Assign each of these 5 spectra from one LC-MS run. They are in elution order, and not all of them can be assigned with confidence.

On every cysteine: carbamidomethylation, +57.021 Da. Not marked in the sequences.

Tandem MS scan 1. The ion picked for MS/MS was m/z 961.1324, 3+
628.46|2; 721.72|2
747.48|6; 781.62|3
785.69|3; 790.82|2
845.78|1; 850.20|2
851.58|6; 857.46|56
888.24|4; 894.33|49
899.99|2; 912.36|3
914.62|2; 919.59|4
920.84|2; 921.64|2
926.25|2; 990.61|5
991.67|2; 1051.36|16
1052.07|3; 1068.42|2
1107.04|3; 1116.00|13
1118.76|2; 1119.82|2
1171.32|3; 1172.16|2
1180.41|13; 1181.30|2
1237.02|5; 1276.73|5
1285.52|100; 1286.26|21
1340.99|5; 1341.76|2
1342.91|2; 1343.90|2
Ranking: {"ALQPLEEGESEEKVSHQAGDCWLIR": 0.99}
Explained intensity: 63%
Observed mass: 2880.375 Da
Peak annotations: 1285.52 [y22++] | 857.46 [y22+++] | 1051.36 [y18++] | 1116.00 [y19++] | 1180.41 [y20++] | 747.48 [y5+] | 990.61 [y8+] | 919.59 [y7+] | 781.62 [b7+] | 785.69 [y13++] | 1118.76 [y9+] | 850.20 [y14++] | 721.72 [y12++] | 991.67 [y8+ M+1] | 1119.82 [y9+ M+1]

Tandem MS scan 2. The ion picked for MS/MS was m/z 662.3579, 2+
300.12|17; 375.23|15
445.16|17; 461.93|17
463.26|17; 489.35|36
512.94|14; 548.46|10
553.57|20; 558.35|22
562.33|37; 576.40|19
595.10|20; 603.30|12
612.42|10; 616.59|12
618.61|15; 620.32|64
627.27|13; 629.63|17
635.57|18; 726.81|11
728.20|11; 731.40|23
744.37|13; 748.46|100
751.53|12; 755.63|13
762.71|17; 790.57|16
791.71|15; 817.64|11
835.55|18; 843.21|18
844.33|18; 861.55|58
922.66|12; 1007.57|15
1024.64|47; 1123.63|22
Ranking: {"SIVYLQMNSIR": 0.99}
Explained intensity: 61%
Observed mass: 1322.701 Da
Peak annotations: 748.46 [y6+] | 620.32 [y5+] | 861.55 [y7+] | 1024.64 [y8+] | 562.33 [y9++] | 489.35 [y4+] | 731.40 [y6-NH3+] | 558.35 [b5-H2O+] | 1123.63 [y9+] | 576.40 [b5+] | 835.55 [b7+] | 300.12 [b3+] | 463.26 [b4+] | 1007.57 [y8-NH3+] | 375.23 [y3+] | 512.94 [y8++] | 603.30 [y5-NH3+]

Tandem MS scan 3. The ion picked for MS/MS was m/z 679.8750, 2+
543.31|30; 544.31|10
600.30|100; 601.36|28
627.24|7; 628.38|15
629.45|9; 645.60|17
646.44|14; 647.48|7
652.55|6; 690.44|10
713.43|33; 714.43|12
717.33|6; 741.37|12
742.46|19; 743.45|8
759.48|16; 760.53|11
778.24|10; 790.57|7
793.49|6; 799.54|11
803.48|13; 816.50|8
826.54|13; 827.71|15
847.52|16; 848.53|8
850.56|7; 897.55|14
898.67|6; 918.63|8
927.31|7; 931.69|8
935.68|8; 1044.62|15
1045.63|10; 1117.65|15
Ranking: {"NSIFALIGPNGAGK": 0.90}
Explained intensity: 66%
Observed mass: 1357.735 Da
Peak annotations: 600.30 [y7+] | 713.43 [y8+] | 543.31 [y6+] | 601.36 [y7+ M+1] | 742.46 [b7-NH3+] | 759.48 [b7+] | 628.38 [b6-H2O+] | 1044.62 [y11+] | 646.44 [b6+] | 897.55 [y10+] | 826.54 [y9+] | 741.37 [b7-H2O+] | 714.43 [y8+ M+1] | 799.54 [b8-NH3+] | 544.31 [y6+ M+1] | 1045.63 [y11+ M+1] | 816.50 [b8+] | 743.45 [b7-NH3+ M+1] | 647.48 [b6+ M+1] | 898.67 [y10+ M+1]

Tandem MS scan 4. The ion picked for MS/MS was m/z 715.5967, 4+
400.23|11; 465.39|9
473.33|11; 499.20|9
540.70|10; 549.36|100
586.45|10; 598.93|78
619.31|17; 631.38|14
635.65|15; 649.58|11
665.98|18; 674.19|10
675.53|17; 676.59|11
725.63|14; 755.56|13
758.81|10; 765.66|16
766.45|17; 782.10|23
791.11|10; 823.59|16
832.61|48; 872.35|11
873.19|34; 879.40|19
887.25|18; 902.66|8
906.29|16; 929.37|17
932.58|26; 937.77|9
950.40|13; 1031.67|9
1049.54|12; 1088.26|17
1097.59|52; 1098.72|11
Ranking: {"TAEDYLGEAVTEAVITVPAYFNDSQR": 0.90}
Explained intensity: 67%
Observed mass: 2858.358 Da
Peak annotations: 549.36 [y9++] | 598.93 [y10++] | 1097.59 [y9+] | 832.61 [b16++] | 873.19 [b17-H2O++] | 782.10 [b15++ or y14-H2O++] | 879.40 [b8+] | 929.37 [y7+] | 766.45 [y6+] | 619.31 [y5+] | 906.29 [y16++] | 823.59 [b16-H2O++] | 725.63 [b14++] | 950.40 [b9+] | 755.56 [y13++] | 1049.54 [b10+] | 1098.72 [y9+ M+1] | 649.58 [y11++] | 791.11 [y14++] | 465.39 [y7++]

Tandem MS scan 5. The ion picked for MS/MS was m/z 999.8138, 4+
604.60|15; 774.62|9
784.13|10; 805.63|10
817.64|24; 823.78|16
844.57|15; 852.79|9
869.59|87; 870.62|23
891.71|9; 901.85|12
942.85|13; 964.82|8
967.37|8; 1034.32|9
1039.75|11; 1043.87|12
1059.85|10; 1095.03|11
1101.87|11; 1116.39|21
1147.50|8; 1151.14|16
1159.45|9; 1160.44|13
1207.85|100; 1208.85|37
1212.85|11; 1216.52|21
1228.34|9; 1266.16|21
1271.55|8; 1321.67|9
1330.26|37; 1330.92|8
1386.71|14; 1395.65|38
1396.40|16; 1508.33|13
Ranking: {"THLPVLGVPVQSAM[Oxidation]LSGVDSLLSIVQMPAGIPVATLAIGK": 0.80, "THLPVLGVPVQSAMLSGVDSLLSIVQM[Oxidation]PAGIPVATLAIGK": 0.05}
The doubt is over which residue is modified.
Observed mass: 3995.226 Da
Peak annotations for the leading candidate: 1207.85 [y13+] | 869.59 [y9+] | 1395.65 [b27++] | 1208.85 [y13+ M+1] | 817.64 [b8+] | 870.62 [y9+ M+1] | 1216.52 [b24++] | 1116.39 [b22++] | 1266.16 [b25++] | 604.60 [y13++] | 1039.75 [y11+] | 1059.85 [b21++] | 852.79 [b17++] | 1147.50 [y23++]

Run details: The proteins had been digested by trypsin. Fragments were measured at unit resolution, so match them within 0.5 m/z.